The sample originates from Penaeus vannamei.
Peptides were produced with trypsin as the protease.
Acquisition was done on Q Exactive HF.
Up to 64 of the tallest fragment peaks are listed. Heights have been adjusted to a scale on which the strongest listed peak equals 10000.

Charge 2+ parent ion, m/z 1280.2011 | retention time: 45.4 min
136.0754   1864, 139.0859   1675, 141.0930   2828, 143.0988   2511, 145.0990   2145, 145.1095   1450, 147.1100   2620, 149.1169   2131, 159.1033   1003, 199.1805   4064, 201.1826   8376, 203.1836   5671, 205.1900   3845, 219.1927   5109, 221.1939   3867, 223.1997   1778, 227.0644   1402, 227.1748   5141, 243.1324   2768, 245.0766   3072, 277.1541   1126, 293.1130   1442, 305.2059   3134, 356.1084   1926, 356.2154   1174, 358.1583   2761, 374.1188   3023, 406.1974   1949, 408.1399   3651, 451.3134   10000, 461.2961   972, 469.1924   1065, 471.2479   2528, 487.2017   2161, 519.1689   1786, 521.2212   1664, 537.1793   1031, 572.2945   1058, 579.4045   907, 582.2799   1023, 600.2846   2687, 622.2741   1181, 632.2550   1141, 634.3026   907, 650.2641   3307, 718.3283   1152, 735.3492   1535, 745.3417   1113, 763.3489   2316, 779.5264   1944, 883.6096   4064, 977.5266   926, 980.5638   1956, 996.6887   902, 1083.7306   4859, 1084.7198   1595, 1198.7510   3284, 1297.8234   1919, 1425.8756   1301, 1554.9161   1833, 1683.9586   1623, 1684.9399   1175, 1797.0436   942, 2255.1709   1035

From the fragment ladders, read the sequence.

For precursor m/z 1280.2011 and charge 2+: neutral mass 2558.388 Da.

The y ions, taken from the C-terminus, build up from water plus a proton (19.018):
y1 451.3134: +432.2956 = K(+304.21)
y2 883.6096: +432.2962 = K(+304.21)
y3 996.6887: +113.0791 = L/I
y4 1083.7306: +87.0419 = S
y5 1198.7510: +115.0204 = D
y6 1297.8234: +99.0724 = V
y7 1425.8756: +128.0522 = Q
y8 1554.9161: +129.0405 = E
y9 1683.9586: +129.0425 = E
y10 1797.0436: +113.0850 = L/I
Going from the last y ion to the whole peptide (MH+): 762.35 = residues not identified by this step

b series, reading in from the N-terminus, initial value a proton (1.007):
b2 227.1748: +226.1675 = possibly L/I + L/I
b3 356.2154: +129.0406 = E
b4 471.2479: +115.0325 = D
b5 600.2846: +129.0367 = E
b6 763.3489: +163.0643 = Y

From these steps alone: (226.1675 Da)EDEYLEEQVDSLK[iTRAQ8plex]K[iTRAQ8plex]. Leu and Ile weigh the same, so both are written L.

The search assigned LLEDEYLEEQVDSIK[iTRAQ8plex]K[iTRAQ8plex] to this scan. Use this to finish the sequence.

The gap of 226.1675 is LL, calculated 226.168.
Calculated mass 2558.394 Da; observed 2558.388 Da.

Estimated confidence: very strong, 99%
Annotation: 451.3134 is y_1+ | 883.6096 is y_2+ | 996.6887 is y_3+ | 1083.7306 is y_4+ | 1198.7510 is y_5+ | 1297.8234 is y_6+ | 1425.8756 is y_7+ | 1554.9161 is y_8+ | 1683.9586 is y_9+ | 1797.0436 is y_10+ | 980.5638 is y_11++ | 227.1748 is b_2+ | 356.2154 is b_3+ | 471.2479 is b_4+ | 600.2846 is b_5+ | 763.3489 is b_6+ | 582.2799 is b_5-H2O+ | 745.3417 is b_6-H2O+ | 199.1805 is a_2+ | 735.3492 is a_6+ | 356.1084 is int. EDE-H2O | 358.1583 is int. LED | 374.1188 is int. EDE | 406.1974 is int. EYL | 408.1399 is int. DEY | 487.2017 is int. LEDE | 521.2212 is int. DEYL | 537.1793 is int. EDEY | 136.0754 is imm(Y)